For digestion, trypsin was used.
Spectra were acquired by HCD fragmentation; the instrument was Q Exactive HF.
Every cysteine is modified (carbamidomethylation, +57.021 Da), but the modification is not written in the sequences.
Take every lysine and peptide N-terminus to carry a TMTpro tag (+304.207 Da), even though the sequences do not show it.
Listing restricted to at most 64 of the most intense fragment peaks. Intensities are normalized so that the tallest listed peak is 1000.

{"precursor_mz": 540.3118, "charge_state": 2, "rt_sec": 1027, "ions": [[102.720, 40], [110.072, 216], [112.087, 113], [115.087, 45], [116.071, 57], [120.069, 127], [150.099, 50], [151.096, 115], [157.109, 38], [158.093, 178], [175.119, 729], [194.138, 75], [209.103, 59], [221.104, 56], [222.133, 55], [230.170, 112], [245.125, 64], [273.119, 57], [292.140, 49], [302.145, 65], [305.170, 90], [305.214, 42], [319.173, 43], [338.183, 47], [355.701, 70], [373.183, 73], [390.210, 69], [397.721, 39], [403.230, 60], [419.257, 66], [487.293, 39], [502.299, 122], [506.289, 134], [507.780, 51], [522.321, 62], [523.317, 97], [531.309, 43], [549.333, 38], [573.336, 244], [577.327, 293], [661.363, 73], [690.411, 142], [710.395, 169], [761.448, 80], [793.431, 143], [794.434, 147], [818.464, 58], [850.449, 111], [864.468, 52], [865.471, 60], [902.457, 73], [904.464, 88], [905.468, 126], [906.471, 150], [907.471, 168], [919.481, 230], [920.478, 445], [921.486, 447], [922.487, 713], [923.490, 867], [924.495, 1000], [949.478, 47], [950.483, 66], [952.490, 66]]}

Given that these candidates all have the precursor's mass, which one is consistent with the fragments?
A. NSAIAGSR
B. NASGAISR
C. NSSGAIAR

It's A: NSAIAGSR.

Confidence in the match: secure, 99%
Ions assigned: 175.119 [y1], 319.173 [y3], 390.210 [y4], 661.363 [y7], 419.257 [b1], 506.289 [b2], 577.327 [b3], 690.411 [b4], 761.448 [b5], 818.464 [b6], 157.109 [y1-H2O], 158.093 [y1-NH3], 245.125 [y2-NH3], 302.145 [y3-NH3], 373.183 [y4-NH3], 549.333 [a3], 531.309 [precursor-H2O++], 112.087 [immonium R-NH3], 305.214 [intact tag]